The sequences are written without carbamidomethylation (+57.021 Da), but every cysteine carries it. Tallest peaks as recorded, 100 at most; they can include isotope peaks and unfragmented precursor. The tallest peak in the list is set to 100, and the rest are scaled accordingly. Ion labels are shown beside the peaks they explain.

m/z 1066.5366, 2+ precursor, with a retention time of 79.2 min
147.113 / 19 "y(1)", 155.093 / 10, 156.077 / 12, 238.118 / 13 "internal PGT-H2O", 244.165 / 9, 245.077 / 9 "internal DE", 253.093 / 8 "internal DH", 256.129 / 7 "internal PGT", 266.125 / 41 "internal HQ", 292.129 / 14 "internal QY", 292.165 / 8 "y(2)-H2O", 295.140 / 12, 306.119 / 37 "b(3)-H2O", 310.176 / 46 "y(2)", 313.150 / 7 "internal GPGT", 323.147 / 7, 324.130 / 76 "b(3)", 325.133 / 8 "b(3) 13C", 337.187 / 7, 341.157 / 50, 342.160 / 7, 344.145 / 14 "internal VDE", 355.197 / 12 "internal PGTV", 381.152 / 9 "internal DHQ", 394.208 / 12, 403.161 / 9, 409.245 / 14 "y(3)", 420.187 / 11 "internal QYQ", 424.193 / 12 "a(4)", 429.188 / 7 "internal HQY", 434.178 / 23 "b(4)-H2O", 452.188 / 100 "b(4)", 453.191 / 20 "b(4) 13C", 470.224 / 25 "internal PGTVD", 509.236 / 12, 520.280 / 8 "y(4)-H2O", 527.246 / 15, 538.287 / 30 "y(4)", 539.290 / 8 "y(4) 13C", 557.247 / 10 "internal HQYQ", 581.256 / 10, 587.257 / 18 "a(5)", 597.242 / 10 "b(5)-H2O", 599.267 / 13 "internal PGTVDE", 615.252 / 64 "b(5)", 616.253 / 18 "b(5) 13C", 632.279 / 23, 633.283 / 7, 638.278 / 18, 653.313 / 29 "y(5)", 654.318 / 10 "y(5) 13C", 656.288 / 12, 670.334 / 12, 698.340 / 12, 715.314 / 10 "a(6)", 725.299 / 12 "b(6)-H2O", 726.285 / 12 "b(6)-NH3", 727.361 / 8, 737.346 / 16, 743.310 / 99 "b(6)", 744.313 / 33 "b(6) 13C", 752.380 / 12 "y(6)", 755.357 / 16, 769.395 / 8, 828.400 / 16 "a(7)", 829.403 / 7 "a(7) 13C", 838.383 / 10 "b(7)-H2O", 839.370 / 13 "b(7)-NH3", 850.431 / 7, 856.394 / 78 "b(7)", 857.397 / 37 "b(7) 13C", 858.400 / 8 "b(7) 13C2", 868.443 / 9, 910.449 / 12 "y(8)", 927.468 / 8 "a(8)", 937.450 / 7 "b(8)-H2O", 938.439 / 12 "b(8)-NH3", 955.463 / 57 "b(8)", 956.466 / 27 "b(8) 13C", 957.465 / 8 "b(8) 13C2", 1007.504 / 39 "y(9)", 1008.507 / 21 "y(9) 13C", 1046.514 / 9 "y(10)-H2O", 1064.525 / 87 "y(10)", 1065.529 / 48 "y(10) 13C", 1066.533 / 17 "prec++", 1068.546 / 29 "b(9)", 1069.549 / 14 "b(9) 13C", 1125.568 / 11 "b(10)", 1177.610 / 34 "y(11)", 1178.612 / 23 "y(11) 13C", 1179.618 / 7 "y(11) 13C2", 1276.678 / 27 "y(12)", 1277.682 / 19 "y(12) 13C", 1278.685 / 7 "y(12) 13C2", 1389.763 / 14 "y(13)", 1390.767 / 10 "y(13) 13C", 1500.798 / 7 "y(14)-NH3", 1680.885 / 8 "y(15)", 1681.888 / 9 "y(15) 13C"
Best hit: ADHQYQIVIGPGTVDEVYK
P(correct): 0.99
Also possible: none
Calculated mass: 2131.0586 Da
Matched intensity: 84%
Bond coverage: 15 of 18
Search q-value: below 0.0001
Stretches of unproven order: A1-H3, G12-T13

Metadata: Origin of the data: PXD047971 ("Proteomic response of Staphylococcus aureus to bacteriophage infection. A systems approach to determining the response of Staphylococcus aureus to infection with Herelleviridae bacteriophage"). Species of origin: Staphylococcus aureus. The study asks how a phage-resistant clinical Staphylococcus aureus strain of sequence type 239 responds to infection with a Herelleviridae phage. Exponential cultures were either infected with phage vB_SauM-515A1 at MOI 10 or left uninfected for 30 min, in three biological replicates, and analysed by proteomics alongside transcriptomics. Sample conditions: strain: SA191REV (sequence type 239); material: cells; medium: LB. Digest: trypsin. Source instrument: Q Exactive HF.